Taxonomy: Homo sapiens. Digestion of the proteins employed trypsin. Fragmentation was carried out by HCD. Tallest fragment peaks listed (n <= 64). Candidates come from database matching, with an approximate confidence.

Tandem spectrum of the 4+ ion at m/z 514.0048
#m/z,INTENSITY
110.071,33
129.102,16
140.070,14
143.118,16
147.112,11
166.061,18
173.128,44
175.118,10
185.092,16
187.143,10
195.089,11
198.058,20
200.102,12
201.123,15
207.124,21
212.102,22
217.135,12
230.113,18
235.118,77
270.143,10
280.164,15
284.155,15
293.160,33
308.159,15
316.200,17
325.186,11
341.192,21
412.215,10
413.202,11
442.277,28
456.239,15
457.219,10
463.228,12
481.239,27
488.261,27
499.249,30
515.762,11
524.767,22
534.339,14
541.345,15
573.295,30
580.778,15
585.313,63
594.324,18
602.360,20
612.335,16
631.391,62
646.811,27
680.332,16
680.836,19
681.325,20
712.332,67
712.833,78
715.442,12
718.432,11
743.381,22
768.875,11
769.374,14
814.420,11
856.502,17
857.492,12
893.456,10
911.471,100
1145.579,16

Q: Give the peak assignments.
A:
* 147.112 = y1
* 341.192 = y3
* 488.261 = y4
* 585.313 = y5
* 293.160 = y5²⁺
* 743.381 = y7
* 814.420 = y8
* 911.471 = y9
* 456.239 = y9²⁺
* 524.767 = y10²⁺
* 1145.579 = y11
* 573.295 = y11²⁺
* 646.811 = y12²⁺
* 712.332 = y13²⁺
* 768.875 = y14²⁺
* 230.113 = b2
* 129.102 = y1-H2O
* 893.456 = y9-H2O
* 515.762 = y10-H2O²⁺
* 680.332 = y13-CH4SO²⁺
* 212.102 = b2-H2O
* 325.186 = b3-H2O
* 412.215 = b4-H2O
* 413.202 = b4-NH3
* 499.249 = b5-H2O
* 612.335 = b6-H2O
* 173.128 = internal LS-CO
* 195.089 = internal GH
* 201.123 = internal LS
* 207.124 = internal PH-CO
* 235.118 = internal PH
* 110.071 = imm. H
* 680.836 = y13-CH4SO²⁺ isotope
* 712.833 = y13²⁺ isotope
* 769.374 = y14²⁺ isotope

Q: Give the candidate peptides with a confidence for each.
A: {"QTLSSIMM[+15.9949]PHPASAPFGHK": 0.95}